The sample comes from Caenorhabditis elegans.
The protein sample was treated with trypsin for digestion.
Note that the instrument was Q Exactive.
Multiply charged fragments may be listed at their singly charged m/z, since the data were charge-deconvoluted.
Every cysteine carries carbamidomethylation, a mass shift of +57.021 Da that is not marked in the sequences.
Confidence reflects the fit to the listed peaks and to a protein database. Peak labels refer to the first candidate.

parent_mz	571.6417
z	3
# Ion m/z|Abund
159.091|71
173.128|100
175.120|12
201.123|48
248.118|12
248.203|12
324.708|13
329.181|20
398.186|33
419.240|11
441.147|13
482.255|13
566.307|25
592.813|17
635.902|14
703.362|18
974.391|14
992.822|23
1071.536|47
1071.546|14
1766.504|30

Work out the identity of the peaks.
a2 173.128; y1 175.120; b2 201.123; int LSQ 329.181; y3 419.240; y4 566.307; y10²⁺ 592.813; y5 703.362; y9 1071.536

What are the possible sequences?
SLSQLIGPDVHFPFR (99%)

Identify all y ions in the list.
y1, y3, y4, y5, y9 and y10.

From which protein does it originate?
Mediator of RNA polymerase II transcription subunit 14 (rgr-1, Q03570), residues 969 to 983.

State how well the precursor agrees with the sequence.
Against the calculated m/z of 571.6421, the error is -0.8 ppm.